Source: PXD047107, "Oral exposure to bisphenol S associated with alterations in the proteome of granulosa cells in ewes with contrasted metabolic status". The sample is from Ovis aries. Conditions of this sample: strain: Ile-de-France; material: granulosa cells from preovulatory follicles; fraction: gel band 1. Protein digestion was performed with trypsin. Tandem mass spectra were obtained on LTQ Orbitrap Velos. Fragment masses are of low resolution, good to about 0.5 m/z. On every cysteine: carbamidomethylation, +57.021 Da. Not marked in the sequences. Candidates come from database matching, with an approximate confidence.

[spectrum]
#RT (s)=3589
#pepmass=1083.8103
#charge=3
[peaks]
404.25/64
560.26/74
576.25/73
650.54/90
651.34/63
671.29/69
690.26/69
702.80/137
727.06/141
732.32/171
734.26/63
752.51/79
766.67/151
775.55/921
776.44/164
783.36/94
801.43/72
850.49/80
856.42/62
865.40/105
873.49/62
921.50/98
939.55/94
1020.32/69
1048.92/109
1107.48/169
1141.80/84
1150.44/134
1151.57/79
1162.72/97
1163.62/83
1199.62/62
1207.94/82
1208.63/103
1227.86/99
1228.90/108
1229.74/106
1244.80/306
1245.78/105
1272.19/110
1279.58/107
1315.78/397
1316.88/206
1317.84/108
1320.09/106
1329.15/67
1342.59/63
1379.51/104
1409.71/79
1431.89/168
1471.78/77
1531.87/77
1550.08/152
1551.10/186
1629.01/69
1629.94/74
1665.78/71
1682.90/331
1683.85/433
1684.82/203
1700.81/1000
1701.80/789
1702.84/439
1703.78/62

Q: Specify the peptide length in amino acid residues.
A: The peptide has 27 residues.

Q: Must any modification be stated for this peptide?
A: No modification to report.

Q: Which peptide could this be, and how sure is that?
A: EYEATLEDCCAKDDPHACYATVFDKLK
Est. probability: 99%

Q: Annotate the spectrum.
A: 404.25 [b3-H2O], 576.25 [b5-H2O], 650.54 [y5], 727.06 [y12 2+ or b12-H2O 2+], 766.67 [y13-H2O 2+], 775.55 [y13 2+], 850.49 [y7], 921.50 [y8], 1150.44 [y19 2+], 1207.94 [y20 2+], 1227.86 [y10-NH3], 1244.80 [y10], 1245.78 [y10 iso1], 1272.19 [y21 2+], 1315.78 [y11], 1316.88 [y11 iso1], 1342.59 [b11], 1379.51 [y23 2+], 1431.89 [b24 2+], 1531.87 [y13-H2O], 1550.08 [y13], 1700.81 [b14], 1701.80 [b14 iso1]

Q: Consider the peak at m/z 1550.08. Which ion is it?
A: At m/z 1550.08: y13, corresponding to the last 13 residues (PHACYATVFDKLK), charge 1+.